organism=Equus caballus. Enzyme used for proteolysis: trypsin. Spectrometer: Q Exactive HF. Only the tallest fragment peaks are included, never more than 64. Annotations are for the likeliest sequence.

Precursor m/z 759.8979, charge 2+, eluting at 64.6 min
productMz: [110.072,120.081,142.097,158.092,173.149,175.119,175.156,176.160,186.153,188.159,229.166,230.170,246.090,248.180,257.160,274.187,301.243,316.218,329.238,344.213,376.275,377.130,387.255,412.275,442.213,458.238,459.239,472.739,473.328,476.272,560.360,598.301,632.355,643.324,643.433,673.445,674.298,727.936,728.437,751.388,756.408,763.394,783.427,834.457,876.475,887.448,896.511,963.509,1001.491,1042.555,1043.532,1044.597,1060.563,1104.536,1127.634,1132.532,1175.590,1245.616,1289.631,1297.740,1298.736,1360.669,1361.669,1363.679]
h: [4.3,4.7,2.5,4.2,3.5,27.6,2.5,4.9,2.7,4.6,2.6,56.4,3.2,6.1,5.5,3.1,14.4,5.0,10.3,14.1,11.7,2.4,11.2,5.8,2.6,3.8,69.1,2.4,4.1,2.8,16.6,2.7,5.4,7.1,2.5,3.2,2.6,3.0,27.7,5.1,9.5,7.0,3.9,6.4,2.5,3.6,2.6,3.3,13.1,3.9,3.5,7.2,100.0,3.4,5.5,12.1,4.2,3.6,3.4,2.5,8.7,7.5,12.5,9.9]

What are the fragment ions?
y10 1060.563, b2 459.239, intact tag 230.170, y1 175.119, b1 344.213, b8 1001.491, b9 1132.532, b5 756.408, b4 643.324, y7 763.394, y2-NH3 257.160, y6 632.355, prec-NH3 2+ 751.388, a1 316.218, y11 1175.590, y1-NH3 158.092, y10-H2O 1042.555, b10 1245.616, b6 887.448, y10-NH3 1043.532, a9 1104.536, y9 963.509, int(MGG) 246.090, y2 274.187, b2-NH3 442.213, y8 876.475, int(MGGM) 377.130

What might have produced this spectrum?
(+229.16)-NDPSIMGGMIVR
Est. probability: 0.99